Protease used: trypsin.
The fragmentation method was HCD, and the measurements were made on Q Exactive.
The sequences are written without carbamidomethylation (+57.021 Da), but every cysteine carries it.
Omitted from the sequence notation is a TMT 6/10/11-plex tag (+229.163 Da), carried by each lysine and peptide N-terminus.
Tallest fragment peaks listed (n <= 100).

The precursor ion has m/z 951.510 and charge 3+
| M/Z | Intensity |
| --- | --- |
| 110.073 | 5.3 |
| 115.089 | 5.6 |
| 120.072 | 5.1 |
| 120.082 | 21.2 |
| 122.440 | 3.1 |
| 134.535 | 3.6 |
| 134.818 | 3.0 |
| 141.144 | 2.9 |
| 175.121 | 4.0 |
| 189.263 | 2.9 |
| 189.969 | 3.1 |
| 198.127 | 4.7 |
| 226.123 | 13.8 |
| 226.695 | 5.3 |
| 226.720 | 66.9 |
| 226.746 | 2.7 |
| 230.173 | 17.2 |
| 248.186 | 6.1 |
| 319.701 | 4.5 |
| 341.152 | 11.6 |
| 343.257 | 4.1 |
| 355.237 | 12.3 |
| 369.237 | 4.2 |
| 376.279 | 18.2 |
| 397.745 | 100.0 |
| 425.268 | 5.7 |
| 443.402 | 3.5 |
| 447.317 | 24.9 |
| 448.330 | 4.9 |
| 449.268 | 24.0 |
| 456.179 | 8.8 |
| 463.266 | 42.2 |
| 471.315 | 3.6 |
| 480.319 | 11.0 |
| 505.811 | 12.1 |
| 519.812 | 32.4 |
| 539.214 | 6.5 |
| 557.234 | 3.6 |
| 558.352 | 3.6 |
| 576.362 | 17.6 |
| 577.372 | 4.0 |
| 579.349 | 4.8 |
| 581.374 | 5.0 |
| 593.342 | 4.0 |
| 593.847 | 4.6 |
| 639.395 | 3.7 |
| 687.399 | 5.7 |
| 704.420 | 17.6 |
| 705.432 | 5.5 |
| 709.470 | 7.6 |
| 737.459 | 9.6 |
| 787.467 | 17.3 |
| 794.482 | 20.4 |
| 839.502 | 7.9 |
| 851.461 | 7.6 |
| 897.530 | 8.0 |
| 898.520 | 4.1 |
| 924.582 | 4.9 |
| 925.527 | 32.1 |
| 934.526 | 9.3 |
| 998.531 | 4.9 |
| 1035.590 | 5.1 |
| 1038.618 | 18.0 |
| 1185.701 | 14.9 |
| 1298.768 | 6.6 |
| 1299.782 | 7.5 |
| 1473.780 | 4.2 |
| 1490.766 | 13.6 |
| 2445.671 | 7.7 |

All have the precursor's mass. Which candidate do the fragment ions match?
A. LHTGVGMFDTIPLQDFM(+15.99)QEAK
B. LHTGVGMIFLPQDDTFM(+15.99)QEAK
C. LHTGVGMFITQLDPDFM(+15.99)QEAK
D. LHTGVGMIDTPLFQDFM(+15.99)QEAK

Candidate B, LHTGVGMIFLPQDDTFM(+15.99)QEAK. How many b and y ions match? 16 for A, 21 for B, 18 for C and 18 for D.

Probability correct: 99%
Marked peaks: 110.073 (immonium H), 120.082 (immonium F), 198.127 (internal PQ-CO), 226.123 (internal PQ), 230.173 (whole tag), 319.701 (b4(2+)), 341.152 (internal PQD), 343.257 (b1), 369.237 (b5(2+)), 376.279 (y1), 397.745 (b6(2+)), 447.317 (y2), 456.179 (internal PQDD), 463.266 (b7(2+)), 480.319 (b2), 519.812 (b8(2+)), 557.234 (internal PQDDT), 558.352 (y3-H2O), 576.362 (y3), 577.372 (y3 iso1), 581.374 (b3), 593.342 (b9(2+)), 593.847 (b9(2+) iso1), 687.399 (y4-NH3), 704.420 (y4), 705.432 (y4 iso1), 709.470 (a5), 737.459 (b5), 787.467 (y5-CH4SO), 794.482 (b6), 851.461 (y5), 897.530 (a7), 898.520 (a7 iso1), 925.527 (b7), 934.526 (y6-CH4SO), 998.531 (y6), 1035.590 (y7-CH4SO), 1038.618 (b8), 1185.701 (b9), 1298.768 (b10), 1299.782 (b10 iso1), 1490.766 (y11-CH4SO)